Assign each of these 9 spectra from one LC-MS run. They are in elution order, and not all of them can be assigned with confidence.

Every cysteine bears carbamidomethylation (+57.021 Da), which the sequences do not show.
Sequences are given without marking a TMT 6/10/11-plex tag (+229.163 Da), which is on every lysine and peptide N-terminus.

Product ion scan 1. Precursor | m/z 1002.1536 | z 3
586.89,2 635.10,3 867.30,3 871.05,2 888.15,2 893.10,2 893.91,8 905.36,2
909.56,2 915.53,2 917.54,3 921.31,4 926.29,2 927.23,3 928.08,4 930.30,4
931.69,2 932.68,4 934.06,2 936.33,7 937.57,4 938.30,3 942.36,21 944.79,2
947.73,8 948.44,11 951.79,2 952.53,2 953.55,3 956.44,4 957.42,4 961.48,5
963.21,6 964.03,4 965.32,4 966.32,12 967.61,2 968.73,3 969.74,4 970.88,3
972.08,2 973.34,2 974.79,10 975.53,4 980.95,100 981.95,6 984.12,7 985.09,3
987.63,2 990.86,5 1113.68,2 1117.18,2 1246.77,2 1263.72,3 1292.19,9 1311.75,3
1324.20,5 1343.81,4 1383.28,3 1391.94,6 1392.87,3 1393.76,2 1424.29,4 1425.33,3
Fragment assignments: no ion series assigned
Leading candidate: no confident match
Measured neutral mass: 3003.439 Da

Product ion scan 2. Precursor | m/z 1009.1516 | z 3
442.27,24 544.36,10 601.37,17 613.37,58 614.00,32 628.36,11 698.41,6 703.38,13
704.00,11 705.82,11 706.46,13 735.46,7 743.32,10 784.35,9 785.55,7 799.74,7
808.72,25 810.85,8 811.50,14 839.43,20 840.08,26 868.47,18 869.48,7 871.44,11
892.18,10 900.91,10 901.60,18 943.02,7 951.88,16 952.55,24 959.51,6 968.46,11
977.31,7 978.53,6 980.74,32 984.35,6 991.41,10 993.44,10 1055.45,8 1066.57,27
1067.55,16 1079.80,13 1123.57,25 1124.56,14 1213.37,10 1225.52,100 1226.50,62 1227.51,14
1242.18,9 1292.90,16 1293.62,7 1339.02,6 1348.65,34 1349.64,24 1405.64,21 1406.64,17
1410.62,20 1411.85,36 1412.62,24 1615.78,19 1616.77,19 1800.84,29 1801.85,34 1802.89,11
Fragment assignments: 442.27 y4, 628.36 y6, 743.32 y7, 871.44 y9, 1055.45 y11, 1225.52 y13, 613.37 y13^2+, 1410.62 y15, 705.82 y15^2+, 810.85 y17^2+, 839.43 y18^2+, 951.88 y20^2+, 980.74 y21^2+, 1079.80 y23^2+, 1213.37 y26^2+, 544.36 b3, 601.37 b4, 698.41 b5, 868.47 b7, 1066.57 b9, 1123.57 b10, 1348.65 b12, 1405.64 b13, 703.38 b13^2+, 1615.78 b15, 808.72 b15^2+, 1800.84 b17, 900.91 b17^2+, 1292.90 b26^2+, 943.02 y20-H2O^2+, 892.18 b17-H2O^2+, 869.48 b7 isotope, 1067.55 b9 isotope, 1124.56 b10 isotope, 1226.50 y13 isotope, 1349.64 b12 isotope, 1406.64 b13 isotope, 1616.77 b15 isotope, 1801.85 b17 isotope
Leading candidate: GEQGPP[Oxidation]GPTGPQGPIGQP[Oxidation]GPSGADGEP[Oxidation]GPR
Certainty: 0.65
Also possible: none in contention
Measured neutral mass: 3024.433 Da

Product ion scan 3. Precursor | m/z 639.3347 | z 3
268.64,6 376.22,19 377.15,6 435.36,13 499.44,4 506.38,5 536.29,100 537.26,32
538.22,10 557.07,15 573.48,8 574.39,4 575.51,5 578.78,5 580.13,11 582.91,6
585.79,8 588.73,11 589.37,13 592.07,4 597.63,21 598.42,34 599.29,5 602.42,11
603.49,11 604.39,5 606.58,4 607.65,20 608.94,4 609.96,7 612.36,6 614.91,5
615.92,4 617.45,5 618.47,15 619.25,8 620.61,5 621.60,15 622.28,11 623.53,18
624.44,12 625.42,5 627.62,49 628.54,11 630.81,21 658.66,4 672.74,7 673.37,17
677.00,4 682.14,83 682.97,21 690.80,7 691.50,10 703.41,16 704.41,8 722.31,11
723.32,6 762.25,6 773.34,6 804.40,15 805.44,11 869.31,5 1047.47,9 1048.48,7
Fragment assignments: 376.22 y1, 536.29 y2, 268.64 y2^2+, 722.31 y4, 869.31 y5, 435.36 y5^2+, 499.44 y6^2+, 557.07 y7^2+, 607.65 y8^2+, 602.42 b4, 703.41 b5, 804.40 b6, 1047.47 b8, 597.63 b9^2+, 690.80 b11^2+, 588.73 b9-H2O^2+, 682.14 b11-H2O^2+, 377.15 y1 isotope, 537.26 y2 isotope, 704.41 b5 isotope, 723.32 y4 isotope, 1048.48 b8 isotope
Leading candidate: TGTLTTN[Deamidated]QM[Oxidation]SVCK
Certainty: 0.75
Also possible: TGTLTTNQ[Deamidated]M[Oxidation]SVCK [0.20]
Protein match: Sarcoplasmic/endoplasmic reticulum calcium ATPase 1 (Atp2a1, Q8R429)
Measured neutral mass: 1914.982 Da

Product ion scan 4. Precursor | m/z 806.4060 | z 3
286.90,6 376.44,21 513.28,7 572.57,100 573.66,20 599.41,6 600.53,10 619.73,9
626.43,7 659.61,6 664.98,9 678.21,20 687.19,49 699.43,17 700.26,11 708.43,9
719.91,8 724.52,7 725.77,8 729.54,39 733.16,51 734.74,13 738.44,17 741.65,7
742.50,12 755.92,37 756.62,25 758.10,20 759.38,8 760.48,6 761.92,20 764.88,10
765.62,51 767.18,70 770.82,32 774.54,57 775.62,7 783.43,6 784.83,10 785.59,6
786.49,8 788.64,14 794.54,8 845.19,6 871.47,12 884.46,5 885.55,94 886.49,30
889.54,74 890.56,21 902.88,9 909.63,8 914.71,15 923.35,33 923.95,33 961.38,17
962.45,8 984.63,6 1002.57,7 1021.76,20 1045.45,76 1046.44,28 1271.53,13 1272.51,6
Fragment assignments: 376.44 y1, 572.57 y3, 286.90 y3^2+, 659.61 y4, 774.54 y5, 889.54 y6, 1002.57 y7, 687.19 y11^2+, 767.18 y12^2+, 845.19 y14^2+, 909.63 y15^2+, 600.53 b3, 729.54 b4, 786.49 b5, 885.55 b6, 1045.45 b7, 1271.53 b9, 664.98 b10^2+, 708.43 b11^2+, 764.88 b12^2+, 923.35 b15^2+, 1021.76 b17^2+, 984.63 y7-H2O, 758.10 y12-H2O^2+, 699.43 b11-H2O^2+, 755.92 b12-H2O^2+, 914.71 b15-H2O^2+, 573.66 y3 isotope, 775.62 y5 isotope, 886.49 b6 isotope, 890.56 y6 isotope, 1046.44 b7 isotope, 1272.51 b9 isotope
Leading candidate: NQQEGVCPEGSIDN[Deamidated]SPVK
Certainty: 0.99
Also possible: none in contention
Mods: deamidation on N14
Calculated monoisotopic mass: 2416.1946 Da
Error: +0.6 ppm
Share of listed intensity explained: 67%
Backbone bonds with an ion: 13 of 17
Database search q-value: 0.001
Protein match: Serotransferrin (Tf, Q921I1)
Measured neutral mass: 2416.196 Da

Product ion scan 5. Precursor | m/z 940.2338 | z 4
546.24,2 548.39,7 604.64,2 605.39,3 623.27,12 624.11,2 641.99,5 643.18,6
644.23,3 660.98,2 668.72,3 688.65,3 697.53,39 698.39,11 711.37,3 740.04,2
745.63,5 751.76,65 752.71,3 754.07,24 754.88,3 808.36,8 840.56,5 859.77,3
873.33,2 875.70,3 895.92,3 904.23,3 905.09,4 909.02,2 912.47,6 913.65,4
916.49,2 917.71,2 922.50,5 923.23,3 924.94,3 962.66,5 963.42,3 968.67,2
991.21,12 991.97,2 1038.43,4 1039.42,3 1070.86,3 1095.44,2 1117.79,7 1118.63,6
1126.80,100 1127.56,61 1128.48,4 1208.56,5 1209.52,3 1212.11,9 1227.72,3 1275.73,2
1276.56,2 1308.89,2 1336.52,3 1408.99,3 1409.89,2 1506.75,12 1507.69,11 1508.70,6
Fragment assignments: 991.21 y16^2+, 1126.80 y19^2+, 751.76 y19^3+, 1212.11 y21^2+, 1275.73 y22^2+, 546.24 b4, 1038.43 b9, 1095.44 b10, 1208.56 b11, 1336.52 b12, 697.53 b13^2+, 1506.75 b14, 754.07 b14^2+, 1039.42 b9 isotope, 1209.52 b11 isotope, 1507.69 b14 isotope
Leading candidate: GDSGPP[Oxidation]GPQGLQGIP[Oxidation]GTGGPP[Oxidation]GENGKP[Oxidation]GEP[Oxidation]GPK
Certainty: 0.25
Also possible: none in contention
Measured neutral mass: 3756.906 Da

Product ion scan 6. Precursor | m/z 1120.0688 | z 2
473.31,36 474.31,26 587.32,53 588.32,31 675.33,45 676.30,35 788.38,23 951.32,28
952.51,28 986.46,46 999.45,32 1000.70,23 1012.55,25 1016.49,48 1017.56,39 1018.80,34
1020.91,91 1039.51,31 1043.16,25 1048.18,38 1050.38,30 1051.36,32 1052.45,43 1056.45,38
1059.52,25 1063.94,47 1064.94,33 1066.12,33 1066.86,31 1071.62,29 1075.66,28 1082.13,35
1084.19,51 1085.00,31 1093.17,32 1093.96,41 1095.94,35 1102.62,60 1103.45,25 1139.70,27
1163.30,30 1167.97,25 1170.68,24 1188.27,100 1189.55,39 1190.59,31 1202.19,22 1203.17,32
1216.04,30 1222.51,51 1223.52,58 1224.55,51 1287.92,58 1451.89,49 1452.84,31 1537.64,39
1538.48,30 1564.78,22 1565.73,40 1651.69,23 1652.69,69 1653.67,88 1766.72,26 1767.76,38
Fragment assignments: 473.31 y2, 587.32 y3, 1016.49 y7, 675.33 b4, 788.38 b5, 951.32 b6, 1050.38 b7, 1222.51 b9, 1651.69 b13, 1017.56 y7 isotope
Leading candidate: DNTDIYVGDQSVDNPK via the M+1 peak
Certainty: 0.80
Also possible: none in contention
Measured neutral mass: 2238.123 Da (M+1 peak)

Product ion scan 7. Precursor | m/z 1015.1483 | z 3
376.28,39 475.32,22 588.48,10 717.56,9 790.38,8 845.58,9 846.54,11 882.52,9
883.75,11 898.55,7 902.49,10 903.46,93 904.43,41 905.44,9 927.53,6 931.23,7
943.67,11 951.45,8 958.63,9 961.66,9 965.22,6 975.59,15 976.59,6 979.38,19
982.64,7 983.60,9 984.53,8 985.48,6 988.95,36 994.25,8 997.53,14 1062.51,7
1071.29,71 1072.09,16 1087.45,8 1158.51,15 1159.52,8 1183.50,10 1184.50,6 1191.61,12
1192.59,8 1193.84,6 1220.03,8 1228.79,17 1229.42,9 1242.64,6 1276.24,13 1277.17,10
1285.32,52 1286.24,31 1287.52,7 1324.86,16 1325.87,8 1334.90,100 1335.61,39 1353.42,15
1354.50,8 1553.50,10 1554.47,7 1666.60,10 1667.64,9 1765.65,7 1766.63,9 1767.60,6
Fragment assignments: 376.28 y1, 475.32 y2, 588.48 y3, 717.56 y4, 846.54 y5, 975.59 y6, 1191.61 y8, 943.67 y13^2+, 979.38 y14^2+, 1071.29 y16^2+, 790.38 b5, 903.46 b6, 1087.45 b8, 1158.51 b9, 845.58 b13^2+, 1228.79 b19^2+, 1285.32 b20^2+, 1334.90 b21^2+, 961.66 b15-H2O^2+, 1276.24 b20-H2O^2+, 904.43 b6 isotope, 976.59 y6 isotope, 1159.52 b9 isotope, 1192.59 y8 isotope
Leading candidate: PSDCTLPSAQCNEYSEEEELVK
Certainty: 0.99
Also possible: none in contention
Mods: only the fixed ones
Calculated monoisotopic mass: 3042.4204 Da
Error: +0.9 ppm
Share of listed intensity explained: 58%
Backbone bonds with an ion: 12 of 21
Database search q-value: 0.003
Measured neutral mass: 3042.423 Da

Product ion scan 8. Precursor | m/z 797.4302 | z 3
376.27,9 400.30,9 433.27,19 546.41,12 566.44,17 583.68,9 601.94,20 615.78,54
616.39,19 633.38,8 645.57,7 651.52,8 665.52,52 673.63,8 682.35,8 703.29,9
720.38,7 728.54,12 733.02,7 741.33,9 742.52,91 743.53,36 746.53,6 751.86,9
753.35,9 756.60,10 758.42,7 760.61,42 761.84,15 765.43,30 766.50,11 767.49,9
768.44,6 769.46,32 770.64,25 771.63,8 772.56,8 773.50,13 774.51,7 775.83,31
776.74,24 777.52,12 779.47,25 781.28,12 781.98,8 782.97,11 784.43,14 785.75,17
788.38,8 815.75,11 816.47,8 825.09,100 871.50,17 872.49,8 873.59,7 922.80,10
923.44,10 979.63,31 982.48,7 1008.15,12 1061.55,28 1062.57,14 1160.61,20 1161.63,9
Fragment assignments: 376.27 y1, 433.27 y2, 546.41 y3, 645.57 y4, 742.52 y5, 871.50 y6, 1061.55 y7, 1160.61 y8, 682.35 b4, 769.46 b5, 566.44 b8^2+, 615.78 b9^2+, 665.52 b10^2+, 760.61 b11^2+, 825.09 b12^2+, 979.63 b15^2+, 1008.15 b16^2+, 741.33 a5, 923.44 y14^2+ or b14^2+, 743.53 y5 isotope, 872.49 y6 isotope, 1062.57 y7 isotope, 1161.63 y8 isotope
Leading candidate: DVTHSTM[Oxidation]NVVW[Trp->Kynurenin]EPVLGK
Certainty: 0.75
Also possible: DVTH[Oxidation]STMNVVW[Trp->Kynurenin]EPVLGK [0.15]
Protein match: Collagen alpha-1(XII) chain (Col12a1, Q60847)
Measured neutral mass: 2389.269 Da

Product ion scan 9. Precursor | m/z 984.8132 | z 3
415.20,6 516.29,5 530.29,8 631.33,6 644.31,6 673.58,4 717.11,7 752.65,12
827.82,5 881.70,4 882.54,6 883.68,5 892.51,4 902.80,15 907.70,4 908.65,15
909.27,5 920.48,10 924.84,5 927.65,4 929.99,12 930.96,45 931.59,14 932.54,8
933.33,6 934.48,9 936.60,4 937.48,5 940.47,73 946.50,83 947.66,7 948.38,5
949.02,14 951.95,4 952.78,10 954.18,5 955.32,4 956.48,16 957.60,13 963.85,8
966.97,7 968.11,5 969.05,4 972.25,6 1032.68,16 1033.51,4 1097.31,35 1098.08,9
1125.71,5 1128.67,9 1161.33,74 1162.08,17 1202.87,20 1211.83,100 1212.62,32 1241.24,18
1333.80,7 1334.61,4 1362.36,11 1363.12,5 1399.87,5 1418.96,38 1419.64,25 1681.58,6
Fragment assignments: 530.29 y5, 631.33 y6, 673.58 b10^2+, 717.11 b11^2+, 752.65 b12^2+, 1032.68 b18^2+, 1097.31 b19^2+, 1161.33 b21^2+, 1211.83 b22^2+, 1333.80 b24^2+, 1362.36 b25^2+, 1418.96 b26^2+, 415.20 y4-H2O, 966.97 b17-H2O^2+, 1202.87 b22-H2O^2+
Leading candidate: FLQGRPSQDSSAGSDTSLEGATPM[Oxidation]GLP via the M+1 peak
Certainty: 0.70
Also possible: FLQGRPSQDSSAGSDTSLEGATP[Oxidation]MGLP via the M+1 peak [0.25]
Protein match: NAD(+) hydrolase SARM1 (Sarm1, Q6PDS3)
Measured neutral mass: 2951.418 Da (M+1 peak)

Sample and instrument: Organism(s): Mus musculus. Peptides were produced with trypsin as the protease. Precursors were fragmented using CID; instrument: Orbitrap Fusion Lumos. Low-resolution MS/MS; allow 0.5 m/z on fragment masses.